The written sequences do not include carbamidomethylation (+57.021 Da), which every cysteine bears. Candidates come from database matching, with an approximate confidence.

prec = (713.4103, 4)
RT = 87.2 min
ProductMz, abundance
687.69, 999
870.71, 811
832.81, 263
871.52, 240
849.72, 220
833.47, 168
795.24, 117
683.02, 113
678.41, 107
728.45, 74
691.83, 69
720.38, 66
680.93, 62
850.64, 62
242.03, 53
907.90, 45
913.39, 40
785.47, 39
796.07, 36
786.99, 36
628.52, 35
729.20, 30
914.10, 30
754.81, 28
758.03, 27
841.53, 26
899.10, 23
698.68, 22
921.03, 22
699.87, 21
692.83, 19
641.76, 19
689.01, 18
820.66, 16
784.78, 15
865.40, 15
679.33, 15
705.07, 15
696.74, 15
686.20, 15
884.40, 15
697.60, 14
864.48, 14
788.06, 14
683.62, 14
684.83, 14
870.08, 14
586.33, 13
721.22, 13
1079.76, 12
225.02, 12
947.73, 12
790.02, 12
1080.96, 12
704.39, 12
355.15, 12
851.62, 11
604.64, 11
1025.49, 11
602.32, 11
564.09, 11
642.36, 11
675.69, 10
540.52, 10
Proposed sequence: LQILSLRDN[Deamidated]DLISLPKEIGELTQLK
Estimated confidence: 75%
Close rivals: LQILSLR[Deamidated]DNDLISLPKEIGELTQLK (prob. 10%); none of these (prob. 15%)
Same sequence; the site is what is uncertain.
Interpreted peaks (best match): 242.03 = b2, 628.52 = y11++, 698.68 = b12++, 795.24 = y21+++, 832.81 = y22+++ or y15-H2O++, 841.53 = y15++, 870.71 = y23+++, 899.10 = y16++, 913.39 = y24+++

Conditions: The sample was digested using trypsin. Precursor fragmentation: CID. Fragments were measured at unit resolution, so match them within 0.5 m/z.